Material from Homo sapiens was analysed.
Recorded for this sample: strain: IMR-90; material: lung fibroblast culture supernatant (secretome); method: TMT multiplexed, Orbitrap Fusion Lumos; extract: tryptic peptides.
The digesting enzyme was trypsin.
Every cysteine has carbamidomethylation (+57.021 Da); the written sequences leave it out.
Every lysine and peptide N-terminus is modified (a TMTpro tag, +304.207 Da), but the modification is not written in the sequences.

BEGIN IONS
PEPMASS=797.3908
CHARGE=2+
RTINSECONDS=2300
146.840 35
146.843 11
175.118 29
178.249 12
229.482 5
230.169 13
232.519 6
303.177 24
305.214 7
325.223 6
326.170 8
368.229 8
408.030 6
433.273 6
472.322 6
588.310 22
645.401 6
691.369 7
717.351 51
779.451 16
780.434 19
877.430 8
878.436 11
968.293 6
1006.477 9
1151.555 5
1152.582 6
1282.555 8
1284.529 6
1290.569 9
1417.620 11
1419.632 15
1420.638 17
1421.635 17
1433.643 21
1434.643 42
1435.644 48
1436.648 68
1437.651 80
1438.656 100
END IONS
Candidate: GAGSGGADEVGEGAR
Confidence: 90%
Next best: -
Mods: only the fixed ones
Mass error: -2.8 ppm
Explained intensity: 21%
Protein match: UDP-GlcNAc:betaGal beta-1,3-N-acetylglucosaminyltransferase 9 (B3GNT9, Q6UX72)
Organism: Homo sapiens
Order taken from the database: G1-A2, G3-G6, A7-D8, V10-E12, G13-A14
Fragment ions: 175.118 is y(1), 303.177 is y(3), 588.310 is y(6), 717.351 is y(7), 433.273 is b(2), 691.369 is b(6), 877.430 is b(8), 1006.477 is b(9), 305.214 is intact tag